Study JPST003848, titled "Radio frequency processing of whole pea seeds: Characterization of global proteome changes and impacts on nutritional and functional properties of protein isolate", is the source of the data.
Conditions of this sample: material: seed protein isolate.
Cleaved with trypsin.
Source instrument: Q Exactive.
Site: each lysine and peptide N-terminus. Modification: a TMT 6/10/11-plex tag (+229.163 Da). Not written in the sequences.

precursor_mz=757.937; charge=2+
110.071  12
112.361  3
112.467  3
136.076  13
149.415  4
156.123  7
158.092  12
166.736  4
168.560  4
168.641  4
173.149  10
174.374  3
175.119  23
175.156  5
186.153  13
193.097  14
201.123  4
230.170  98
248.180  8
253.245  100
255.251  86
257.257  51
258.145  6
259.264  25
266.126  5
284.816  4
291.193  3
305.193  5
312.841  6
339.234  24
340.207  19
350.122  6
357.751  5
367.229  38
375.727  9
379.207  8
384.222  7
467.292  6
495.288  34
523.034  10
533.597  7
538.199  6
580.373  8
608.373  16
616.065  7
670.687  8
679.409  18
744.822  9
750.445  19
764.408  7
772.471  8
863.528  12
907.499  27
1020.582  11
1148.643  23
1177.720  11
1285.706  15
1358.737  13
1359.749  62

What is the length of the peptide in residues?
The peptide has 12 residues.

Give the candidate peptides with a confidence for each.
HQIAALGSLGYR
Match confidence: 99%
Alternative assignments: none

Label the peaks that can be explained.
110.071 (H immonium), 136.076 (Y immonium), 158.092 (y1-NH3), 175.119 (y1), 230.170 (whole tag), 258.145 (LGS internal), 339.234 (a1), 367.229 (b1), 384.222 (QIAA internal), 467.292 (a2), 495.288 (b2), 580.373 (a3), 608.373 (b3), 679.409 (b4), 750.445 (b5), 863.528 (b6), 907.499 (y9), 1020.582 (y10), 1148.643 (y11)

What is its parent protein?
AB hydrolase-1 domain-containing protein (KIW84_030580, A0A9D4XPR0, Pisum sativum), residues 86 to 97 (not unique: other genes encoding it, 7).

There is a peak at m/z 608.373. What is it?
m/z 608.373 is due to b3, that is, the first 3 residues (HQI), charge 1+.

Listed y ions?
y1, y9, y10 and y11.